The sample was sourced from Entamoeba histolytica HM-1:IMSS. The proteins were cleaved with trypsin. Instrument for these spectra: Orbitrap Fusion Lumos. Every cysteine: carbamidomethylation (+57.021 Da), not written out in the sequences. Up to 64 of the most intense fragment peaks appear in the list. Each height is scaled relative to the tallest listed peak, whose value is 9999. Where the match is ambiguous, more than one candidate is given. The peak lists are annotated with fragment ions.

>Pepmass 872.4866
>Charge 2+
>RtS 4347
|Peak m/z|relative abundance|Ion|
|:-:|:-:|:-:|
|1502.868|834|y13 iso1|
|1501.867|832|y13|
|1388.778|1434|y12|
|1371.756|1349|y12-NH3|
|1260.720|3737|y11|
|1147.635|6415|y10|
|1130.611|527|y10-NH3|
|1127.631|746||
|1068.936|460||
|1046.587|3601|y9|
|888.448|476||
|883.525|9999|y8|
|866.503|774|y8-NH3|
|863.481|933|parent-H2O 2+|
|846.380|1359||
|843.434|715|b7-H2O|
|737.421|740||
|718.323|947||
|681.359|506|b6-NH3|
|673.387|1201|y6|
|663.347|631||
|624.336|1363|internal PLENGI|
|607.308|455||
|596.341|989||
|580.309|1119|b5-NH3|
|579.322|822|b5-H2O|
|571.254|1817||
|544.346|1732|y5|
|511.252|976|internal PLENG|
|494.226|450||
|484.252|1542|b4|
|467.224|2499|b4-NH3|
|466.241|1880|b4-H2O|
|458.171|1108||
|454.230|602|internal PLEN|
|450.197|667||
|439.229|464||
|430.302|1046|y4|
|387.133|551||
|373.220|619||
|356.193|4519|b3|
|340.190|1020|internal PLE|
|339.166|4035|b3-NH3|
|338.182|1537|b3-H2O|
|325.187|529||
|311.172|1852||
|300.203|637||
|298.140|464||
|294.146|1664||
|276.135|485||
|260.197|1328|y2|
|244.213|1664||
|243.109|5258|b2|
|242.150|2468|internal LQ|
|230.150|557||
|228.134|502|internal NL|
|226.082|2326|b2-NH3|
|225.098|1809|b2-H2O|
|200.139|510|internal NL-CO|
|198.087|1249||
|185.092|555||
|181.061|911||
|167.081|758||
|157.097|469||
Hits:
1. QNLQITYPLENGIIK (prob. 0.99)
PTMs: none | Elemental formula: C79H130N20O24 | Calculated mass: 1742.9567 Da | Mass error: +1.1 ppm | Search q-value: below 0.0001 | Taxon: Entamoeba histolytica | Residues the ladder does not order: Q1-N2, P8-L9, G12-I13, I14-K15